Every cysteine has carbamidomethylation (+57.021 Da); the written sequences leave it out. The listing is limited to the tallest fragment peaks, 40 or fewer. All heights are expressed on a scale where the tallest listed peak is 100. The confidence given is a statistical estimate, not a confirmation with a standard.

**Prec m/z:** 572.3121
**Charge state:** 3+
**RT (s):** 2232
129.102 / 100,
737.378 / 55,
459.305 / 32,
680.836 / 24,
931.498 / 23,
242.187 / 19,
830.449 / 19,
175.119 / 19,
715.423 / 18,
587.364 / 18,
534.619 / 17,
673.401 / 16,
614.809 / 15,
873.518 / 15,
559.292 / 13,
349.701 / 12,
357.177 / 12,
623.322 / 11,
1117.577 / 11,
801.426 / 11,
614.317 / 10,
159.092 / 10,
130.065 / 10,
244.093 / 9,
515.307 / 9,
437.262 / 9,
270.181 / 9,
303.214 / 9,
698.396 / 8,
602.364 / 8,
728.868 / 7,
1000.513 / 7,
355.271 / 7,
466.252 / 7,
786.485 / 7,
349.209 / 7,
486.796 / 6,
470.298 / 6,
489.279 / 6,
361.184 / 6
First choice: LKLDQWTDQQGVKR
How sure: high
Modifications: none | Elemental formula: C75H123N23O23 | Theoretical neutral mass: 1713.9162 Da | Mass error: -1.0 ppm | Matched intensity: 67% | Backbone bonds with an ion: 12 of 13 | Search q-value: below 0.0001 | Neutral mass: 1713.914 Da | Order taken from the database: G11-V12
Peaks accounted for: 737.378 -> y12++; 459.305 -> y4; 680.836 -> y11++; 931.498 -> y8; 242.187 -> b2; 830.449 -> y7; 175.119 -> y1; 715.423 -> y6; 587.364 -> y5; 534.619 -> y13+++; 614.809 -> y10-NH3++; 559.292 -> y9++; 349.701 -> y6-NH3++; 357.177 -> int. LDQ; 623.322 -> y10++; 1117.577 -> y9; 801.426 -> y13++; 614.317 -> y10-H2O++; 159.092 -> W immonium; 244.093 -> int. DQ; 303.214 -> y2; 698.396 -> y6-NH3; 728.868 -> y12-NH3++; 1000.513 -> b8; 355.271 -> b3; 466.252 -> y8++; 470.298 -> b4
Likely co-fragmented peptide: LGVSLALKGER, 2+, precursor 571.85. Ions: 270.181 -> b3; 361.184 -> y3; 489.279 -> y4; 602.364 -> y5; 673.401 -> y6; 786.485 -> y7; 873.518 -> y8

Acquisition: Organisms in this study: Sulfurospirillum multivorans and Sulfurospirillum cavolei NBRC 109482. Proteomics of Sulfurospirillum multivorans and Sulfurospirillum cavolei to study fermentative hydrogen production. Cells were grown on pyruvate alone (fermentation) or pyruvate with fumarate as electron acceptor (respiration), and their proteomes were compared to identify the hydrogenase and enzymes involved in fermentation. Experimental condition: material: cells; extract: crude extract, short SDS gel cleanup. Peptides were generated by digestion with trypsin. The mass spectrometer used was Orbitrap Fusion, with HCD as the fragmentation method.